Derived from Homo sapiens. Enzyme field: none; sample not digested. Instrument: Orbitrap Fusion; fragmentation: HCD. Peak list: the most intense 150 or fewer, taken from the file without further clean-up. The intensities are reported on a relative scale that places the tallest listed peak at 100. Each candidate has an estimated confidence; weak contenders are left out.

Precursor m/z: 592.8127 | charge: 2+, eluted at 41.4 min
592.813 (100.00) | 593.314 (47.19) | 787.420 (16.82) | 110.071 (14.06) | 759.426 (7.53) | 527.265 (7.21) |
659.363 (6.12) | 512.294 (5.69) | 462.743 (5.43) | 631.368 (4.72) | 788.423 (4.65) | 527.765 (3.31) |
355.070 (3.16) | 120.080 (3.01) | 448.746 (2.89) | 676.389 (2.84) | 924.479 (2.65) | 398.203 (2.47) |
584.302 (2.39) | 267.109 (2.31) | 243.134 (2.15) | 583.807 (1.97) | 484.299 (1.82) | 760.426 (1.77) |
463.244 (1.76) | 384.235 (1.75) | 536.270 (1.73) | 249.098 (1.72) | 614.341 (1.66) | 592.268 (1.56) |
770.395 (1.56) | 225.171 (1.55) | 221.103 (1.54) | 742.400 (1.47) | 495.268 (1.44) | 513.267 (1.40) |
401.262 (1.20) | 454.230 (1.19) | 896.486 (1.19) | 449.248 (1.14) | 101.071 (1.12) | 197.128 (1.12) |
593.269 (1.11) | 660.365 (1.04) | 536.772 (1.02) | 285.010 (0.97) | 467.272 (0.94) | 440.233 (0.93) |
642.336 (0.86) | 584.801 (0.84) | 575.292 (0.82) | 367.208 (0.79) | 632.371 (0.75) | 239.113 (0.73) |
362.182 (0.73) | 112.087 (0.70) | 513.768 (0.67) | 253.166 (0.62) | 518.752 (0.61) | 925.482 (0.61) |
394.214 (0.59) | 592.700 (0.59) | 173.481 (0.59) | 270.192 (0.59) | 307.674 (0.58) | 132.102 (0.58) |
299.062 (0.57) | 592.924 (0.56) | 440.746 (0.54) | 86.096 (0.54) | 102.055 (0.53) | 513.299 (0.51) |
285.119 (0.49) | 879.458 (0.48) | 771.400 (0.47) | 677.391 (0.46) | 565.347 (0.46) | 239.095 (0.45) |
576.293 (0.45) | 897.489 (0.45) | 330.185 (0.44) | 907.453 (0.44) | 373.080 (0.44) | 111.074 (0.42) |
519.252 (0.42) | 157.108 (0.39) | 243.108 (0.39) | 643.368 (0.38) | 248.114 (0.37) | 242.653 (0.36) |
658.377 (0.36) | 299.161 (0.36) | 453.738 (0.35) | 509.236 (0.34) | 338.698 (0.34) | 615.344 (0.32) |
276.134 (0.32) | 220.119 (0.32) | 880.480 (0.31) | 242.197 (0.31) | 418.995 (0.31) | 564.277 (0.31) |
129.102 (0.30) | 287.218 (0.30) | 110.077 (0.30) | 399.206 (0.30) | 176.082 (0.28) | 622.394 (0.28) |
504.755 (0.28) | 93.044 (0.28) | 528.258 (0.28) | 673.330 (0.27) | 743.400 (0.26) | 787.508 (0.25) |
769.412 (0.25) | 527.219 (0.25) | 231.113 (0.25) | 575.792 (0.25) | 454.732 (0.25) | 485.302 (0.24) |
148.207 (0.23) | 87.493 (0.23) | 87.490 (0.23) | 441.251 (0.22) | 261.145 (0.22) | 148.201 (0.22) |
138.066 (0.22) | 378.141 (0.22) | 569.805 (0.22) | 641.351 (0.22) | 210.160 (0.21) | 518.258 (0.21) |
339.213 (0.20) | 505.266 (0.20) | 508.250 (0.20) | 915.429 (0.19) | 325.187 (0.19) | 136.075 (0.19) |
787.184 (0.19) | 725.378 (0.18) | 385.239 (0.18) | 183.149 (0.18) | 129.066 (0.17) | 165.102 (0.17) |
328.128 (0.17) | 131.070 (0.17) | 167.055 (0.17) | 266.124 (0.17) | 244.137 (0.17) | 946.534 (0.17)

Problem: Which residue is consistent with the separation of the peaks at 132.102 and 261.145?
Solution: The spacing comes out at 129.043. That corresponds to glutamate (E), residue mass 129.043.

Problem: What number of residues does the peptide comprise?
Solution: It has 9 residues.

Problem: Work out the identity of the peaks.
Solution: L/I immonium (86.10), Q immonium (101.07), E immonium (102.06), H immonium (110.07), H immonium isotope (111.07), R-NH3 immonium (112.09), F immonium (120.08), y1 (132.10), internal HE-CO (239.11), a2 (242.20), internal NQ (243.11), y2-H2O (243.13), y2-H2O isotope (244.14), internal HE-H2O (249.10), b2-NH3 (253.17), y2 (261.15), internal QH (266.12), internal HE (267.11), b2 (270.19), internal QF (276.13), b5++ (330.19), b3-NH3 (367.21), b3 (384.24), b3 isotope (385.24), b6++ (394.21), y3 (398.20), y3 isotope (399.21), b7-H2O++ (453.74), b7-NH3++ (454.23), b7-NH3++ isotope (454.73), b7++ (462.74), b7++ isotope (463.24), a4 (484.30), a4 isotope (485.30), b4-NH3 (495.27), y4-H2O (508.25), y4-NH3 (509.24), b4 (512.29), b4 isotope (513.30), b8-H2O++ (518.26), b8-NH3++ (518.75), b8-NH3++ isotope (519.25), b8++ (527.27), b8++ isotope (527.77), prec-H2O++ (583.81), prec-NH3++ (584.30), prec-NH3++ isotope (584.80), prec++ (592.81), prec++ isotope (593.31), a5 (631.37), a5 isotope (632.37), b5-H2O (641.35), b5-NH3 (642.34), b5 (659.36), b5 isotope (660.37), y5 (673.33), a6 (759.43), a6 isotope (760.43), b6-H2O (769.41), b6-NH3 (770.40), b6-NH3 isotope (771.40), b6 (787.42), b6 isotope (788.42), a7 (896.49), a7 isotope (897.49), b7-NH3 (907.45), y7 (915.43), b7 (924.48), b7 isotope (925.48)

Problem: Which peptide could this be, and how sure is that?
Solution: RLNQFQHEL, confident

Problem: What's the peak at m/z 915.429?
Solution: At m/z 915.429 the ion is y7, which denotes the last 7 residues (NQFQHEL), charge 1+.

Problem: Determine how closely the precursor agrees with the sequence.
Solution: Calculation gives m/z 592.8122, hence an error of +0.9 ppm.

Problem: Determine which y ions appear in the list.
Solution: y1, y2, y3, y5 and y7.